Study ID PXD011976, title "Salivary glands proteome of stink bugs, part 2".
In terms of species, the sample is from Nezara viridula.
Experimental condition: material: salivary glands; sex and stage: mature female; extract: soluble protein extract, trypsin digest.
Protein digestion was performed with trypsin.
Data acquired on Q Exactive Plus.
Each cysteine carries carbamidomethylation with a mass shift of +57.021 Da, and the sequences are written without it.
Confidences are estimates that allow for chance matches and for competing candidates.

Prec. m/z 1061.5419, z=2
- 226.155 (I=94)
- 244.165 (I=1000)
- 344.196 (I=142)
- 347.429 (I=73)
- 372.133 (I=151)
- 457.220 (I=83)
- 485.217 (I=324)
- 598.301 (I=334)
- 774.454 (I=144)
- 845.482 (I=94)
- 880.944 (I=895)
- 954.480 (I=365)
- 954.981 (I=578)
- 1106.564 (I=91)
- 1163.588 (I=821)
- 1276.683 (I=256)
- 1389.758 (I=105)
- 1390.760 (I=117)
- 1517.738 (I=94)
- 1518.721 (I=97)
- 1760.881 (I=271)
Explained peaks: y2 +PK (244.165), y7 (774.454), y8 +A (845.482), y10 +CT (1106.564), y11 +G (1163.588), y12 +I (1276.683), y13 +L (1389.758), y17 (1760.881), y17^2 (880.944), y18^2 +F (954.480), y2-H2O (226.155), b3-H2O (344.196), internal PGGC (372.133), internal PGGCL (485.217), internal PGGCLI (598.301), y18^2 13C (954.981), y13 13C (1390.760)
Ranked matches:
- LTFPGGCLIGCTAGFLNVPK (prob. 0.90)
PTMs: only the fixed ones; Share of listed intensity explained: 94%; Backbone bonds with an ion: 9 of 19; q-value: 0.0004; Taxon: Nezara viridula; Measured neutral mass: 2121.069 Da